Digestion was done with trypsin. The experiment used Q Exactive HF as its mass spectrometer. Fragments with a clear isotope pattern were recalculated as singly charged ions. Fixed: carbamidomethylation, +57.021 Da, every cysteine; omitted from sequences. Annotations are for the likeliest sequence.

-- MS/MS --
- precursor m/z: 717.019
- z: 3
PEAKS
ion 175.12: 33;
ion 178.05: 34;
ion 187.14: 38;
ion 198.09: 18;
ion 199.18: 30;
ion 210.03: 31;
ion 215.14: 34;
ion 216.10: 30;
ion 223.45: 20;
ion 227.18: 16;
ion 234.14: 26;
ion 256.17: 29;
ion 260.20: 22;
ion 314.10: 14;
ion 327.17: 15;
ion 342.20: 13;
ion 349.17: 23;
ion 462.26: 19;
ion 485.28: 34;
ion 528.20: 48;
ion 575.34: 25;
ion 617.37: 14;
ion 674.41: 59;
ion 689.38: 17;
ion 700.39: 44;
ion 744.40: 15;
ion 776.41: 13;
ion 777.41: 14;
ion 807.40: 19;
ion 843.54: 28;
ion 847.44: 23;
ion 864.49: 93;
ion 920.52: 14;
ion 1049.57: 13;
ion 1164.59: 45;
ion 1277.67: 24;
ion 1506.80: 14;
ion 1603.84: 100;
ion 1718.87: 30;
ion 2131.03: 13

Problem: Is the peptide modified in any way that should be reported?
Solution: No, nothing to report.

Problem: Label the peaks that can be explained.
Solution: {"y2": 260.20, "y8": 920.52, "y9": 1049.57, "y10": 1164.59, "y11": 1277.67, "y13": 1506.80, "y14": 1603.84, "y15": 1718.87, "b2": 216.10, "b2-H2O": 198.09, "b5-H2O": 528.20, "internal AAI": 256.17, "internal PTQ": 327.17}

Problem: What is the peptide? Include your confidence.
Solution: QSSQDPTQLDEEKFNAAIK 99%

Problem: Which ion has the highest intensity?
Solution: The ion observed at m/z 1603.84 is y14. It represents the last 14 residues (PTQLDEEKFNAAIK), charge 1+.

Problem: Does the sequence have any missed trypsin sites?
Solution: The enzyme failed to cut after K13, giving a count of 1.

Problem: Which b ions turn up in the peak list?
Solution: b2.

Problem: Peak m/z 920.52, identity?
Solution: Identity of m/z 920.52: y8 - the last 8 residues (EKFNAAIK), charge 1+.